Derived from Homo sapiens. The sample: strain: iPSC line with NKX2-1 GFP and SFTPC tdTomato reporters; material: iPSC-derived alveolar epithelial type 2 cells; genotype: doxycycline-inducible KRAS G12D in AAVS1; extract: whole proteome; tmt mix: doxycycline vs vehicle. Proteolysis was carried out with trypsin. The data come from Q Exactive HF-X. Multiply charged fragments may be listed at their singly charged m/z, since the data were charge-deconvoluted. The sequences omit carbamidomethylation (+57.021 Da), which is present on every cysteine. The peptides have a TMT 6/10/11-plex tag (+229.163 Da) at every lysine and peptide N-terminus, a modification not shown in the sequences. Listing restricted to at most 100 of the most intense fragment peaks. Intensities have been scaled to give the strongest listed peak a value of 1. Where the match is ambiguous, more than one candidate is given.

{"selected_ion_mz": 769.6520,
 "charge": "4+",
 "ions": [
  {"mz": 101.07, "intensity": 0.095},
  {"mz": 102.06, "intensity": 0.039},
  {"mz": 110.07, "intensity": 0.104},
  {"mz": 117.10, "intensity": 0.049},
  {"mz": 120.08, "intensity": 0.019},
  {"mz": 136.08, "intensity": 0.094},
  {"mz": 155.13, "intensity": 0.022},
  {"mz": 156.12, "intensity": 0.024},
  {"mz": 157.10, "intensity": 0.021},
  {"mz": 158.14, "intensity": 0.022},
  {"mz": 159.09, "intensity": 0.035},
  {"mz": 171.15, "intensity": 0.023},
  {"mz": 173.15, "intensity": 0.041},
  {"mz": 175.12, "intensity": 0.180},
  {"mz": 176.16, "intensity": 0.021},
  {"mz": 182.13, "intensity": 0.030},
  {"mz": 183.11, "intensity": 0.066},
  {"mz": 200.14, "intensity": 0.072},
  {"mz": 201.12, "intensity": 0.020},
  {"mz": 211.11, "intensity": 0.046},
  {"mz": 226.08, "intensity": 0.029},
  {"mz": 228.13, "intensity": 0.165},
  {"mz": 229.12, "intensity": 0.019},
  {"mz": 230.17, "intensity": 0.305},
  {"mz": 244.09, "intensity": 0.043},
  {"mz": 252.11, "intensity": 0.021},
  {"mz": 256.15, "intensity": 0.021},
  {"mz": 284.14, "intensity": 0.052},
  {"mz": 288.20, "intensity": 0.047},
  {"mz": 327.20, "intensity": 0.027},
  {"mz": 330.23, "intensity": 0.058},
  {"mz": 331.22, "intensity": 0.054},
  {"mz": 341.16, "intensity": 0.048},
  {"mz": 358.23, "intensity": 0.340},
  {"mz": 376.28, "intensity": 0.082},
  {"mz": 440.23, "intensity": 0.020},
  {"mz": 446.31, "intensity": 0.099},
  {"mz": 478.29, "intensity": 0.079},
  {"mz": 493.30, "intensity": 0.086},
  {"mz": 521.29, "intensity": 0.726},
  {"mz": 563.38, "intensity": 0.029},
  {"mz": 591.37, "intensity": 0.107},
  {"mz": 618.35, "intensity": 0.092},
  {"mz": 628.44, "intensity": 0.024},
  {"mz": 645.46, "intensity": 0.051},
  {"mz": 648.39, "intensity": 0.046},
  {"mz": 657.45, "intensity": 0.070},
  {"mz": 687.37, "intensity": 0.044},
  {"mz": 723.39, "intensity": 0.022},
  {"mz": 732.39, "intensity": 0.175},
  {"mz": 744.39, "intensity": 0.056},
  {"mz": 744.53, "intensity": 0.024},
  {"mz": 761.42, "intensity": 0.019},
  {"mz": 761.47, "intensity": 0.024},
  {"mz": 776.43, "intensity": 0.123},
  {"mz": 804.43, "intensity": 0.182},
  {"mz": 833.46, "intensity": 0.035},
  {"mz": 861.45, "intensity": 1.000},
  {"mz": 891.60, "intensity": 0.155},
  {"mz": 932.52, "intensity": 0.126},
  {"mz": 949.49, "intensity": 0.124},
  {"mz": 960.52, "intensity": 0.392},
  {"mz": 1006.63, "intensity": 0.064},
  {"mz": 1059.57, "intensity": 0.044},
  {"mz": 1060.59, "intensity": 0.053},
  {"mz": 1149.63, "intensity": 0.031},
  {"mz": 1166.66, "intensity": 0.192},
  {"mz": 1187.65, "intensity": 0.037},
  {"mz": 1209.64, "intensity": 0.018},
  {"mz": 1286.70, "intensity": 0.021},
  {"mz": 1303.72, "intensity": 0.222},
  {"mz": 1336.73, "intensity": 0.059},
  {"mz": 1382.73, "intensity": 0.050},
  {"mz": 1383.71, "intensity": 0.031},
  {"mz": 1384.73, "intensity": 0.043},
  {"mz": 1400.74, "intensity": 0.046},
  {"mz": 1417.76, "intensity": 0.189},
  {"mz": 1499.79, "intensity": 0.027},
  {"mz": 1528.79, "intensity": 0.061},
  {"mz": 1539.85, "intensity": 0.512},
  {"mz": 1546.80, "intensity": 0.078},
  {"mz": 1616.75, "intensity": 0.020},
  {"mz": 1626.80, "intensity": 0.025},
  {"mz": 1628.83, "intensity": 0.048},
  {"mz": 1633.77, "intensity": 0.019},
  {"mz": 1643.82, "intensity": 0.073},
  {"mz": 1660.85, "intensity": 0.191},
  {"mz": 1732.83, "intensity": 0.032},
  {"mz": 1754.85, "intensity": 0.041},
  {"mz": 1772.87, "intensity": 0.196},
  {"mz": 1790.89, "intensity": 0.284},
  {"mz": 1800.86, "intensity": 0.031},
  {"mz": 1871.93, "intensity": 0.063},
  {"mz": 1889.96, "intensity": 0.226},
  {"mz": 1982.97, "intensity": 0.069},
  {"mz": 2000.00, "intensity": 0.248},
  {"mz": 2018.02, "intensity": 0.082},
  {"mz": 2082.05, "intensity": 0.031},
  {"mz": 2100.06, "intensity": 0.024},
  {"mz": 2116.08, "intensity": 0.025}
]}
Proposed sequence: QYPWGVVQVENENHCDFVKLR
Match confidence: 99%
PTMs: only the fixed ones
Precursor mass error: -0.4 ppm
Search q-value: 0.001
Precursor neutral mass: 3074.579 Da
Order not fixed by the main ion series: V7-Q8, V9-E10
Labelled peaks: 101.07 immonium Q, 102.06 immonium E, 110.07 immonium H, 120.08 immonium F, 136.08 immonium Y, 157.10 int(GV), 159.09 immonium W, 175.12 y1, 200.14 int(VQ-CO), 201.12 int(VE-CO), 211.11 int(VE-H2O), 226.08 int(EN-H2O), 228.13 int(VQ), 229.12 int(VE), 230.17 intact tag, 244.09 int(EN), 252.11 int(NH), 256.15 int(PW-CO), 284.14 int(PW), 288.20 y2, 327.20 int(VVQ), 330.23 a1, 341.16 int(PWG), 358.23 b1, 440.23 int(PWGV), 446.31 y5(2+), 493.30 a2, 521.29 b2, 618.35 b3, 628.44 y3-NH3, 645.46 y3, 744.53 y4, 776.43 a4, 804.43 b4, 833.46 a5, 861.45 b5, 891.60 y5, 932.52 a6, 960.52 b6, 1006.63 y6, 1149.63 y7-NH3, 1166.66 y7, 1187.65 b8, 1303.72 y8, 1400.74 y9-NH3, 1417.76 y9, 1528.79 y10-H2O, 1546.80 y10, 1643.82 y11-NH3, 1660.85 y11, 1772.87 b13, 1871.93 y13-NH3, 2000.00 y14-NH3, 2116.08 y15